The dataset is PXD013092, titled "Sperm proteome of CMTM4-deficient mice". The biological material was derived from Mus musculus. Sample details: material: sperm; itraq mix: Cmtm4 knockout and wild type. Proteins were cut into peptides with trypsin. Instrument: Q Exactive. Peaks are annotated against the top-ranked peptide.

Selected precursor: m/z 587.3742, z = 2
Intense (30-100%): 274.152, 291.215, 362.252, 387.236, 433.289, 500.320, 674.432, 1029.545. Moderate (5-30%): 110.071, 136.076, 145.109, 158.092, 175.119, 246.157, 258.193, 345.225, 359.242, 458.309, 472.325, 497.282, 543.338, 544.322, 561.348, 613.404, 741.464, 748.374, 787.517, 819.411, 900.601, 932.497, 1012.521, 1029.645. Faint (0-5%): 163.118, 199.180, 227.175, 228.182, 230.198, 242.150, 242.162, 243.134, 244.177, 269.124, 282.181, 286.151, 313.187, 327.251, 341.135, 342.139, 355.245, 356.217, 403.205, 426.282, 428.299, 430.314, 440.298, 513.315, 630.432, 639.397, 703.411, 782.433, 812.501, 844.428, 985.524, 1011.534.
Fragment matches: y1 291.22 | y2 362.25 | y3 433.29 | y4 561.35 | y5 674.43 | y6 787.52 | y7 900.60 | b1 274.15 | b2 387.24 | b3 500.32 | b4 613.40 | b5 741.46 | b6 812.50 | y2-NH3 345.23 | y4-H2O 543.34 | y4-NH3 544.32 | a1 246.16 | a2 359.24 | a3 472.33 | int(LI-CO) 199.18 | int(LI) 227.18 | int(LQ) 242.15 | int(LQA) 313.19 | whole tag 145.11
Best match: (itraq4)-ELILQAAK(itraq4) (confidence 99%)
Modified residues: an iTRAQ 4-plex tag on the N-terminus and an iTRAQ 4-plex tag on K8; Chemical formula: C48[13C]6H96N12[15N]2O14; Error: -2.9 ppm; Source protein: Meiosis-specific nuclear structural protein 1 (Mns1, Q61884); Taxon: Mus musculus; Measured neutral mass: 1172.734 Da; Order taken from the database: none